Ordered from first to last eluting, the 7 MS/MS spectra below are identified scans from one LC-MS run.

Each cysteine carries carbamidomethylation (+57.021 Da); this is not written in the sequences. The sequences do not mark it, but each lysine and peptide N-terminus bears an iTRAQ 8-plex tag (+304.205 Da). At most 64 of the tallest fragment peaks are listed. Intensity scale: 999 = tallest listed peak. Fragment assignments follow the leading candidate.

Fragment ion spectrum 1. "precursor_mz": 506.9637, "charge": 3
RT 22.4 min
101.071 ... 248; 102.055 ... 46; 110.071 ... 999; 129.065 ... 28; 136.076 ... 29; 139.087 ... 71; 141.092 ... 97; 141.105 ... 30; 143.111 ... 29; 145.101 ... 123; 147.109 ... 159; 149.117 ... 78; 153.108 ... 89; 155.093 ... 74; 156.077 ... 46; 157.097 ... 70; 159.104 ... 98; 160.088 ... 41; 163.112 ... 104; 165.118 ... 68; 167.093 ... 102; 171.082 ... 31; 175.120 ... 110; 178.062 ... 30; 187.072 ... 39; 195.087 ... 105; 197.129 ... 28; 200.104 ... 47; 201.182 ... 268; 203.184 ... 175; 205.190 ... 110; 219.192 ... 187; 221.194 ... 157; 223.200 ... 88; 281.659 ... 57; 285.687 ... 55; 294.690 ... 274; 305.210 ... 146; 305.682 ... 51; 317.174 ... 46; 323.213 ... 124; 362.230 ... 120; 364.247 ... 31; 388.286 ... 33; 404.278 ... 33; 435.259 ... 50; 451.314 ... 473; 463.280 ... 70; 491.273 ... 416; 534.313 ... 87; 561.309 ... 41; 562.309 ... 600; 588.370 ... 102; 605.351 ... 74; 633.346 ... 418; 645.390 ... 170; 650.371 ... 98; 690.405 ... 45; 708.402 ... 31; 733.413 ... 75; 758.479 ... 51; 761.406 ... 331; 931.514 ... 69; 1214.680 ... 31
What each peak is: 451.314 = y1 +K, 588.370 = y2 +H, 294.690 = y2²⁺, 645.390 = y3 +G, 758.479 = y4 +L, 362.230 = b1 +G, 491.273 = b2 +E, 562.309 = b3 +A, 633.346 = b4 +A, 761.406 = b5 +Q, 931.514 = b7 +LG, 435.259 = y5-NH3²⁺, 463.280 = a2, 534.313 = a3, 605.351 = a4, 733.413 = a5, 167.093 = internal-GH-CO, 195.087 = internal-GH, 101.071 = imm(Q), 102.055 = imm(E), 110.071 = imm(H), 305.210 = cleaved tag
Matches: {"GEAAQLGHK": "confident"}
Molecular formula: C52[13C]14H111N19[15N]2O19
Backbone bonds with an ion: 8 of 8
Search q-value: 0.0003
Precursor neutral mass: 1517.869 Da
Stretches of unproven order: none

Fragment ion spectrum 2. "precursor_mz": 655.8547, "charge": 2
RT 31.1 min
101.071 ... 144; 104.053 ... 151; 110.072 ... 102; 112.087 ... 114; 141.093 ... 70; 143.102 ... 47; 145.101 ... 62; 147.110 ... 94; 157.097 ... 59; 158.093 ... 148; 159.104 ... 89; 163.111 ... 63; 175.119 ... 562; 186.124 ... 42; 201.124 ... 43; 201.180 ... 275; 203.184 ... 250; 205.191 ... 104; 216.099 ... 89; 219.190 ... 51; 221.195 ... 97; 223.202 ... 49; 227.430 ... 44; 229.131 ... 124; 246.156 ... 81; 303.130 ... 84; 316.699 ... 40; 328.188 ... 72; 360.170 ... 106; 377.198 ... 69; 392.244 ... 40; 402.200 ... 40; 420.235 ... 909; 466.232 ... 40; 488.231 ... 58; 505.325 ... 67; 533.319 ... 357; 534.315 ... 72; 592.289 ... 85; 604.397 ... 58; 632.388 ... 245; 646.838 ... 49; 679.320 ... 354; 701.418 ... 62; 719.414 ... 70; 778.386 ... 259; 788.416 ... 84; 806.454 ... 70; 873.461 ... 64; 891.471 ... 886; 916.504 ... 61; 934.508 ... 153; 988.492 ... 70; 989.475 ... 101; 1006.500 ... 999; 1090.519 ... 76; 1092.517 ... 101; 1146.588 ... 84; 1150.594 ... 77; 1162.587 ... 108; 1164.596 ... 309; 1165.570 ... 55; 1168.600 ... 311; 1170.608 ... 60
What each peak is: 175.119 = y1 +R, 246.156 = y2 +A, 377.198 = y3 +M, 592.289 = y5 +SQ, 679.320 = y6 +S, 778.386 = y7 +V, 891.471 = y8 +L, 420.235 = b1 +D, 533.319 = b2 +L, 632.388 = b3 +V, 719.414 = b4 +S, 806.454 = b5 +S, 934.508 = b6 +Q, 158.093 = y1-NH3, 229.131 = y2-NH3, 360.170 = y3-NH3, 488.231 = y4-NH3, 873.461 = y8-H2O, 701.418 = b4-H2O, 916.504 = b6-H2O, 392.244 = a1, 505.325 = a2, 604.397 = a3, 646.838 = parent-H2O²⁺, 216.099 = internal-SQ, 303.130 = internal-SSQ, 402.200 = internal-VSSQ, 101.071 = imm(Q), 104.053 = imm(M), 112.087 = imm(R-NH3)
Matches: {"DLVSSQMAR": "confident"}
Molecular formula: C47[13C]7H95N16[15N]O18S
Backbone bonds with an ion: 8 of 8
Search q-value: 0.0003
Precursor neutral mass: 1309.695 Da
Stretches of unproven order: none

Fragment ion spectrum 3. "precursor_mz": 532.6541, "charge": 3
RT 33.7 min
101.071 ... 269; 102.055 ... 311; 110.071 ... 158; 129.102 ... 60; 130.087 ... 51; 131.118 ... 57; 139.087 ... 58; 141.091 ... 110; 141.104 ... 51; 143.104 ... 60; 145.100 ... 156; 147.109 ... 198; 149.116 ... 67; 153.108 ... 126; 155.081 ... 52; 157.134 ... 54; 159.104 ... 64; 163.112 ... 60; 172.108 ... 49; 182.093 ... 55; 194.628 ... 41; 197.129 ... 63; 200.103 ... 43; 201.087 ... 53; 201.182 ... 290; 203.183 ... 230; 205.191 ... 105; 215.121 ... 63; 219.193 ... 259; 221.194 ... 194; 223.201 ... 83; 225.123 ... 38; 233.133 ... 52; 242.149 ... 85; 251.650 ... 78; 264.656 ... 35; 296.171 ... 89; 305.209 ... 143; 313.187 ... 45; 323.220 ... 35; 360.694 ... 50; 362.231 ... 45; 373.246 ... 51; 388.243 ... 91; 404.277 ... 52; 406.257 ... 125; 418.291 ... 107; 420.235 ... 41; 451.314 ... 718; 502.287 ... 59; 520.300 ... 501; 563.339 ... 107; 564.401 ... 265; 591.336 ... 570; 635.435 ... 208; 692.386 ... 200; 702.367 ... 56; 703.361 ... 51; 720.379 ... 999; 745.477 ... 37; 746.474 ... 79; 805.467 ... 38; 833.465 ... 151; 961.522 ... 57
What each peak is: 451.314 = y1 +K, 564.401 = y2 +I, 635.435 = y3 +A, 406.257 = b1 +T, 520.300 = b2 +N, 591.336 = b3 +A, 720.379 = b4 +E, 833.465 = b5 +I, 961.522 = b6 +Q, 746.474 = y4-NH3, 502.287 = b2-H2O, 702.367 = b4-H2O, 703.361 = b4-NH3, 563.339 = a3, 692.386 = a4, 805.467 = a5, 172.108 = internal-QA-CO, 200.103 = internal-QA, 201.087 = internal-AE, 242.149 = internal-IQ, 313.187 = internal-IQA, 101.071 = imm(Q), 102.055 = imm(E), 305.209 = cleaved tag
Matches: {"TNAEIQAIK": "confident"}
Molecular formula: C56[13C]14H122N18[15N]2O21
Backbone bonds with an ion: 8 of 8
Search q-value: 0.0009
Precursor neutral mass: 1594.940 Da
Stretches of unproven order: none

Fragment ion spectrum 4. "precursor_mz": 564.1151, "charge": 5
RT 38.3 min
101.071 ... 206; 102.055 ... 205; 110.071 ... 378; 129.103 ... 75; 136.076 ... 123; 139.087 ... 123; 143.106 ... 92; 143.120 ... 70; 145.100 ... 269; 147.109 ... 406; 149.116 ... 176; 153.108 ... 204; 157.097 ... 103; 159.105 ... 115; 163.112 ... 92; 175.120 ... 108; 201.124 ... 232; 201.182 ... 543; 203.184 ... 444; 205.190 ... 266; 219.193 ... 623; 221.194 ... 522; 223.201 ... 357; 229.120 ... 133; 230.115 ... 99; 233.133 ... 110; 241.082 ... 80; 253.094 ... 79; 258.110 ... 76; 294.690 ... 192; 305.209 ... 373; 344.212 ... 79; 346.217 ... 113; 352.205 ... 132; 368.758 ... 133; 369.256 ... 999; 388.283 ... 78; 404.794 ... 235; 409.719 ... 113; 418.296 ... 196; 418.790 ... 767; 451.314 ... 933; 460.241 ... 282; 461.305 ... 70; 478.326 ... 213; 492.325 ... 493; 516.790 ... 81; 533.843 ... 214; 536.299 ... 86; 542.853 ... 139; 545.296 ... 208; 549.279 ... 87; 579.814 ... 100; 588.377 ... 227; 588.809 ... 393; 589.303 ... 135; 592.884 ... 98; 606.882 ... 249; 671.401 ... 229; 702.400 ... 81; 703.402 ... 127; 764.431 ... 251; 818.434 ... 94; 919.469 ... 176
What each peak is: 451.314 = y1 +K, 588.377 = y2 +H, 294.690 = y2²⁺, 703.402 = y3 +D, 352.205 = y3²⁺, 818.434 = y4 +D, 409.719 = y4²⁺, 919.469 = y5 +T, 460.241 = y5²⁺, 516.790 = y6²⁺ +I, 545.296 = y7²⁺ +G, 588.809 = y8²⁺ +S, 369.256 = b1²⁺ +K, 418.790 = b2²⁺ +V, 492.325 = b3²⁺ +F, 542.853 = b4²⁺ +T, 606.882 = b5²⁺ +Q, 671.401 = b6²⁺ +E, 764.431 = b8²⁺ +AD, 536.299 = y7-H2O²⁺, 579.814 = y8-H2O²⁺, 533.843 = b4-H2O²⁺, 201.124 = internal-LS, 253.094 = internal-DH, 101.071 = imm(Q), 102.055 = imm(E), 110.071 = imm(H), 305.209 = cleaved tag
Matches: {"KVFTQEADLSGITDDHK": "confident"}
Molecular formula: C103[13C]21H202N31[15N]3O39
Backbone bonds with an ion: 15 of 16
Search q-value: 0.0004
Precursor neutral mass: 2815.539 Da
Stretches of unproven order: A7-D8

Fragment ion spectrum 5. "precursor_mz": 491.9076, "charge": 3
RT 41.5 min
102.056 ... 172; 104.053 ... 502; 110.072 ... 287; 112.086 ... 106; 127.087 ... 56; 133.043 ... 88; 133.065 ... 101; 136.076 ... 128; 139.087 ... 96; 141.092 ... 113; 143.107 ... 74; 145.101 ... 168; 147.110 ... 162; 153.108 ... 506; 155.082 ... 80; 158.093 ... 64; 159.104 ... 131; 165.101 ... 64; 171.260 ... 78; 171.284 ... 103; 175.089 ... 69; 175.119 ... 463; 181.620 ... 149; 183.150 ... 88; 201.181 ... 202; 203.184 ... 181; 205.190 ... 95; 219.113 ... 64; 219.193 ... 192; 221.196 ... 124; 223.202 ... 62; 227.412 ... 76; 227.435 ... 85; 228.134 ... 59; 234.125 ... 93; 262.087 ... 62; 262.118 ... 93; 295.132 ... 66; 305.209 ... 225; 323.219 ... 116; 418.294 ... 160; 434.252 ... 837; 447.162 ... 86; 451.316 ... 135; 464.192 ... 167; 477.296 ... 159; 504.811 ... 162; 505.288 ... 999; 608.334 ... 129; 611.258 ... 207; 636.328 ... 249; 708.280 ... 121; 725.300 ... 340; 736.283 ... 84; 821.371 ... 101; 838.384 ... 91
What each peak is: 175.119 = y1 +R, 464.192 = y3 +CE, 611.258 = y4 +F, 725.300 = y5 +N, 838.384 = y6 +L, 434.252 = b1 +E, 505.288 = b2 +A, 636.328 = b3 +M, 158.093 = y1-NH3, 447.162 = y3-NH3, 708.280 = y5-NH3, 821.371 = y6-NH3, 477.296 = a2, 608.334 = a3, 228.134 = internal-LN, 262.118 = internal-NF, 102.056 = imm(E), 104.053 = imm(M), 112.086 = imm(R-NH3), 133.043 = imm(C(cam)), 305.209 = cleaved tag
Matches: {"EAMLNFCER": "confident"}
Molecular formula: C55[13C]7H100N17[15N]O19S2
Backbone bonds with an ion: 7 of 8
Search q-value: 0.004
Precursor neutral mass: 1472.701 Da
Stretches of unproven order: C7-E8

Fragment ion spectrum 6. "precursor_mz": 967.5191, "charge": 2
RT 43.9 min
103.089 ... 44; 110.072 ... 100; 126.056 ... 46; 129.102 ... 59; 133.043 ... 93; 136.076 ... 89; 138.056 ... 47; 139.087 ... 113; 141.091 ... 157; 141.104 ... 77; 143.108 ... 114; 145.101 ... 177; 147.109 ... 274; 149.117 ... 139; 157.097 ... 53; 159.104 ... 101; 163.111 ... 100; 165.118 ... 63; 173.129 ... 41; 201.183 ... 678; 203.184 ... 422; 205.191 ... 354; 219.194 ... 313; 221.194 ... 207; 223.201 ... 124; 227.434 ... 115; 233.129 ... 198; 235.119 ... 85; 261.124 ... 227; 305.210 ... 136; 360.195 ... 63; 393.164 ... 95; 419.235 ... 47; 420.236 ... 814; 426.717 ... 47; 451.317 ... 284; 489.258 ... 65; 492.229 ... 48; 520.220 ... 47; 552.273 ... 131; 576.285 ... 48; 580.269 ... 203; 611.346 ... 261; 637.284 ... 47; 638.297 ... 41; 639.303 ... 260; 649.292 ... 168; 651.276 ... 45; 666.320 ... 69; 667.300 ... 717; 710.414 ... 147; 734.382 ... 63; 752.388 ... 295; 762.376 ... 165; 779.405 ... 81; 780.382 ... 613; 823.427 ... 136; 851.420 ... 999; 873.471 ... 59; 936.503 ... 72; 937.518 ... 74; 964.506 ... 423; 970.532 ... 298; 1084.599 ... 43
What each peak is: 451.317 = y1 +K, 611.346 = y2 +C, 710.414 = y3 +V, 873.471 = y4 +Y, 970.532 = y5 +P, 420.236 = b1 +D, 580.269 = b2 +C, 667.300 = b3 +S, 780.382 = b4 +I, 851.420 = b5 +A, 964.506 = b6 +L, 649.292 = b3-H2O, 762.376 = b4-H2O, 552.273 = a2, 639.303 = a3, 752.388 = a4, 823.427 = a5, 936.503 = a6, 233.129 = internal-PY-CO, 261.124 = internal-PY, 520.220 = internal-PYVC, 133.043 = imm(C(cam)), 136.076 = imm(Y), 305.210 = cleaved tag
Matches: {"DCSIALPYVCK": "confident"}
Molecular formula: C71[13C]14H140N20[15N]2O24S2
Backbone bonds with an ion: 10 of 10
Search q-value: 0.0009
Precursor neutral mass: 1933.024 Da
Stretches of unproven order: none

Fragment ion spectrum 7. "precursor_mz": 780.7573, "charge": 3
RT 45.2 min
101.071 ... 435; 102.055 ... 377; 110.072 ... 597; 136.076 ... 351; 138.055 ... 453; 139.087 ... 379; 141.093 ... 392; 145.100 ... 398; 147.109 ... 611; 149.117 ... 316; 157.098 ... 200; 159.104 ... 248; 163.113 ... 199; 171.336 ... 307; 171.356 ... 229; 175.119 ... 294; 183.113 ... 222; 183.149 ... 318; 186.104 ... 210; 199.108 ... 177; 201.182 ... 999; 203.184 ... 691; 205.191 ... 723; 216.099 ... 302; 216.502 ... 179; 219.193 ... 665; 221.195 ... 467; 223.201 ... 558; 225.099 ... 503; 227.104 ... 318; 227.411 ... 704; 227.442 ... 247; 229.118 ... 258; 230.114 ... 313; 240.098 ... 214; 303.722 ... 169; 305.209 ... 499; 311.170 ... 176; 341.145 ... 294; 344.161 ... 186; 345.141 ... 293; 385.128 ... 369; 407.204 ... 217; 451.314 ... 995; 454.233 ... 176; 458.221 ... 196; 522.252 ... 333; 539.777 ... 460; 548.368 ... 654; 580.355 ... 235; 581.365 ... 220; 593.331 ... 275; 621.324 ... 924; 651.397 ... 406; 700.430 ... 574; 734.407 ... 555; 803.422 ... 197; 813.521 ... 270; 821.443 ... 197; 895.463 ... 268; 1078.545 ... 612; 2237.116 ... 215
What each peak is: 451.314 = y1 +K, 580.355 = y2 +E, 651.397 = y3 +A, 522.252 = b2 +GC, 621.324 = b3 +V, 734.407 = b4 +L, 821.443 = b5 +S, 1078.545 = b7 +QE, 803.422 = b5-H2O, 593.331 = a3, 101.071 = imm(Q), 102.055 = imm(E), 305.209 = cleaved tag
Matches: {"GCVLSQELLQQEAEK": "confident"}
Molecular formula: C86[13C]14H170N26[15N]2O33S
Backbone bonds with an ion: 8 of 14
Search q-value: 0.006
Precursor neutral mass: 2339.250 Da
Stretches of unproven order: G1-C2, Q6-E7, L8-E12

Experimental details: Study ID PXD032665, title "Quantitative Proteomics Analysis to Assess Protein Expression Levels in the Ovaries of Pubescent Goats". The origin of the sample is Capra hircus. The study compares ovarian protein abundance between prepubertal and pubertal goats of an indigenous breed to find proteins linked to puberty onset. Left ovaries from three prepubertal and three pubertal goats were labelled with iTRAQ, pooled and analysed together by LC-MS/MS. Sample details: strain: Anhui white goat; material: ovary; itraq mix: prepubertal and pubertal ovaries. Proteolysis was carried out with trypsin. The instrument in this experiment was Q Exactive HF.